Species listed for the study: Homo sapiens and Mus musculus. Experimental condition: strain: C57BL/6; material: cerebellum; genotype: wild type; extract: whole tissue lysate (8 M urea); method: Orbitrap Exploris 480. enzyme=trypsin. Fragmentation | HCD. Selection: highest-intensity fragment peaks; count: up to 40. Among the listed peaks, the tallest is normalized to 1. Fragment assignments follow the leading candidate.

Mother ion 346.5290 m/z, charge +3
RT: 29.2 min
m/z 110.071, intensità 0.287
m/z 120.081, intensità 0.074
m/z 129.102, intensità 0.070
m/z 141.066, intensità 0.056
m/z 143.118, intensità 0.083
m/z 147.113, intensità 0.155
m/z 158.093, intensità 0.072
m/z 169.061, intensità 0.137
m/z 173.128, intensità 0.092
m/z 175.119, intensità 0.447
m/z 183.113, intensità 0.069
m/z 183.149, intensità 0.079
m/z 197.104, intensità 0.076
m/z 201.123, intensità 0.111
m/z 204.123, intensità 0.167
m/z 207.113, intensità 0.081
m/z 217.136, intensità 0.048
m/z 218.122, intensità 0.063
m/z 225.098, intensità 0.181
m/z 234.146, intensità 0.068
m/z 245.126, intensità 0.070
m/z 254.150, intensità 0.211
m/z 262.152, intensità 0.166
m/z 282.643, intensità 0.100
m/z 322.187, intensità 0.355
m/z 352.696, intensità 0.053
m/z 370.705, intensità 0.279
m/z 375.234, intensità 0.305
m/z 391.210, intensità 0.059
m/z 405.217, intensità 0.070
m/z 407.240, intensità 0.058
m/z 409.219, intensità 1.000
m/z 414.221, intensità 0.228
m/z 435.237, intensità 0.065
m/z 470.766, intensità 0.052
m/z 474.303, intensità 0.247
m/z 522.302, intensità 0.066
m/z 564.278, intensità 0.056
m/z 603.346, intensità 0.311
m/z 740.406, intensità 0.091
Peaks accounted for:
175.119,y1 +R
262.152,y2 +S
375.234,y3 +I
474.303,y4 +V
603.346,y5 +E
740.406,y6 +H
370.705,y6++
414.221,y7++ +S
470.766,y8++ +L
435.237,b4
218.122,b4++
564.278,b5 +E
282.643,b5++
158.093,y1-NH3
245.126,y2-NH3
405.217,y7-H2O++
183.149,a2
407.240,a4
173.128,internal-LS-CO
183.113,internal-LS-H2O
197.104,internal-SH-CO
201.123,internal-LS
225.098,internal-SH
110.071,imm H
Sequences that fit: {"PLSHEVISR": 0.99}
Explained intensity: 57%
Backbone bonds with an ion: 8 of 8
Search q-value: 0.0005
Peptide ends: one end was not made by the enzyme